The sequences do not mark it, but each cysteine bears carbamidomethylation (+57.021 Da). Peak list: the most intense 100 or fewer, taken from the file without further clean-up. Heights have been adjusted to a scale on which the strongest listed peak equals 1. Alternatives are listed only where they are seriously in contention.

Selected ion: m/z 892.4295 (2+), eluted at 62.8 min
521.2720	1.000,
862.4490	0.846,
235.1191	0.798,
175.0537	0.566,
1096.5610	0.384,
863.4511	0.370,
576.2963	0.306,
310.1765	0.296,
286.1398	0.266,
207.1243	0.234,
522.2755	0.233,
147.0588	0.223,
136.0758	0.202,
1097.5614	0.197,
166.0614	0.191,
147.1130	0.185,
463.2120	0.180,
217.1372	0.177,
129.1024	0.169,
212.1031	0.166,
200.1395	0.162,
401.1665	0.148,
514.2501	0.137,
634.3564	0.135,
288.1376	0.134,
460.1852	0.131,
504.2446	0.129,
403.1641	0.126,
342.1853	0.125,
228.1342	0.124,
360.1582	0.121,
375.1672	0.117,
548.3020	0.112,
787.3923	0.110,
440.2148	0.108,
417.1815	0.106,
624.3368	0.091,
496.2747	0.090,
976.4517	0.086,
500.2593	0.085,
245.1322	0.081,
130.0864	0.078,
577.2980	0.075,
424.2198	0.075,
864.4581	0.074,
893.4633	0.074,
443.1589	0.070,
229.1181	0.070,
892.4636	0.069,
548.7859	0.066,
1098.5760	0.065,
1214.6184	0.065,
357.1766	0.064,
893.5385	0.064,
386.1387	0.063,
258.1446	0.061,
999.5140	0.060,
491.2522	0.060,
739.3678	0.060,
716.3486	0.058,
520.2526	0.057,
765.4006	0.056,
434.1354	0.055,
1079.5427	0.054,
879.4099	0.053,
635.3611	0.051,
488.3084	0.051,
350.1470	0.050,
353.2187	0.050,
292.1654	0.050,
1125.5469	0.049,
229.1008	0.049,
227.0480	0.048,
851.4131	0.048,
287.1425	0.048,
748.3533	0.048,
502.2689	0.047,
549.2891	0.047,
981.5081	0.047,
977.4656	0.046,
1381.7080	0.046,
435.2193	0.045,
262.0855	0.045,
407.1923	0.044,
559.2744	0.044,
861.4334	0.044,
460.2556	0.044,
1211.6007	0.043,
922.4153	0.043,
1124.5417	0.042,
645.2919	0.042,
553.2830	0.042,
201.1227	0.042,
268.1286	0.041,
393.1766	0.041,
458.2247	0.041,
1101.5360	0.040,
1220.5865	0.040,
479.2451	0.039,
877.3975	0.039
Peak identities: 521.27 [y4]; 862.45 [y7]; 235.12 [int PH]; 175.05 [b1]; 1096.56 [y9]; 863.45 [y7 iso1]; 576.30 [int PHPML]; 310.18 [y2]; 286.14 [int LDG]; 207.12 [int PH-CO]; 522.28 [y4 iso1]; 147.06 [a1]; 136.08 [imm. Y]; 1097.56 [y9 iso1]; 147.11 [y1]; 463.21 [int PHPM]; 217.14 [int ML-CO]; 129.10 [y1-H2O]; 212.10 [int PN]; 401.17 [int DGLD]; 634.36 [y5]; 288.14 [b2]; 460.19 [b4]; 504.24 [y4-NH3]; 403.16 [b3]; 342.19 [int PML]; 375.17 [a3]; 500.26 [y8++]; 245.13 [int ML]; 130.09 [y1-NH3]; 577.30 [int PHPML iso1]; 424.22 [y3]; 864.46 [y7 iso2]; 229.12 [int LD]; 548.79 [y9++]; 999.51 [y8]; 716.35 [int PMLPNY]; 765.40 [y6]; 1079.54 [y9-NH3]; 635.36 [y5 iso1]; 350.15 [int DPH]; 292.17 [y2-H2O]; 229.10 [int PM]; 287.14 [int LDG iso1]; 549.29 [y9++ iso1]; 1381.71 [y12]; 407.19 [y3-NH3]; 1211.60 [y10]; 922.42 [b8]; 553.28 [int PMLPN]; 201.12 [int LD-CO]; 479.25 [int HPML]
Plausible peptides:
#1 [+43.0058]-MLDGLDPHPMLPNYK: near certain
Elemental formula: C79H122N20O23S2
Error: +0.6 ppm
Backbone bonds with an ion: 14 of 14
From protein: DNA topoisomerase 2-beta (TOP2B, Q02880)
Taxon: Homo sapiens
Measured neutral mass: 1782.844 Da
Order not shown by the fragments: none

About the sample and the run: The sample derives from Homo sapiens. Sample details: clinical group: histologically normal; time: adult; material: monocytes; extract: basic reversed-phase peptide fractionation; method: basic reversed-phase fractionation, LTQ Orbitrap Elite; fraction: 21. Protease used: trypsin. The data were collected using HCD fragmentation.